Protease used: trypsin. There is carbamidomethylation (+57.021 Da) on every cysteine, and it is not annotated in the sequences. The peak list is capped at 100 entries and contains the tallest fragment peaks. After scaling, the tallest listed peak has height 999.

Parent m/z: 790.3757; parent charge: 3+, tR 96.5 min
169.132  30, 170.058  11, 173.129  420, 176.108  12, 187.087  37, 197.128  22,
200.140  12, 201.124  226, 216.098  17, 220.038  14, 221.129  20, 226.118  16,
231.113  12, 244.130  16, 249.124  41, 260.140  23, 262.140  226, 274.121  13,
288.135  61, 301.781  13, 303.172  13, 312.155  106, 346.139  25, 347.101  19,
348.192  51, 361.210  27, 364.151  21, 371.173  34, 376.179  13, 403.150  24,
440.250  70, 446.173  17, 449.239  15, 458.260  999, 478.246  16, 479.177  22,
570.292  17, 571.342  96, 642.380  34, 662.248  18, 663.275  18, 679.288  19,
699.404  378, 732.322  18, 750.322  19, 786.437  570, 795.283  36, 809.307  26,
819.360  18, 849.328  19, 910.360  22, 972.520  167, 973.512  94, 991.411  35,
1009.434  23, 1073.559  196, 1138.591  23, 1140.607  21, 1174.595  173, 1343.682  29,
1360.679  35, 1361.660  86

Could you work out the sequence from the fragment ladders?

With m/z 790.3757 and charge 3+, the precursor has a neutral mass of 2368.105 Da.

The y ladder begins at 19.018 (water plus a proton) and is read from the C-terminus:
y2 262.140: +243.122 = a gap consistent with D + K, or R + S
y3 361.210: +99.070 = V
y4 458.260: +97.050 = P
y5 571.342: +113.082 = L/I
y6 642.380: +71.038 = A
y7 699.404: +57.024 = G
y8 786.437: +87.033 = S
y9 972.520: +186.083 = W
y10 1073.559: +101.039 = T
y11 1174.595: +101.036 = T
y12 1360.679: +186.084 = W
Gap between the last y ion and the whole peptide (MH+): 1008.43 = an unassigned stretch

b fragments, read from the N-terminus, starting with one proton (1.007):
b2 201.124: +200.117 = a gap consistent with L/I + S, or T + V
b3 348.192: +147.068 = F
b4 449.239: +101.047 = T
b6 679.288: +230.049 = possibly D + D
b7 750.322: +71.034 = A
b8 910.360: +160.038 = C(+57.02)
b9 1009.434: +99.074 = V

Partial sequence: <gap 200.117>FT<gap 230.049>ACVWTTWSGALPV<gap 243.122>. Read L as L or I.

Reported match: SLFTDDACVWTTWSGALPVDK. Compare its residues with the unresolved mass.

- SL: calculated 200.116, observed 200.117
- DD: calculated 230.054, observed 230.049
- DK: calculated 243.122, observed 243.122
Whole peptide: calculated 2368.105 Da, measured 2368.105.

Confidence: 0.99
Matched peaks:
- 169.132: internal-PV-CO
- 173.129: a2
- 197.128: internal-PV
- 201.124: b2
- 216.098: internal-SGA
- 221.129: internal-FT-CO
- 231.113: internal-FT-H2O
- 244.130: y2-H2O
- 249.124: internal-FT
- 260.140: internal-WT-CO
- 262.140: y2
- 274.121: internal-WS
- 288.135: internal-WT
- 312.155: internal-PVD
- 346.139: internal-FTD-H2O
- 347.101: internal-DAC
- 348.192: b3
- 361.210: y3
- 364.151: internal-FTD
- 440.250: y4-H2O
- 446.173: internal-DACV
- 449.239: b4
- 458.260: y4
- 478.246: y9-NH3^2
- 479.177: internal-FTDD
- 571.342: y5
- 642.380: y6
- 679.288: b6
- 699.404: y7
- 732.322: b7-H2O
- 750.322: b7
- 786.437: y8
- 910.360: b8
- 972.520: y9
- 991.411: b9-H2O
- 1009.434: b9
- 1073.559: y10
- 1174.595: y11
- 1343.682: y12-NH3
- 1360.679: y12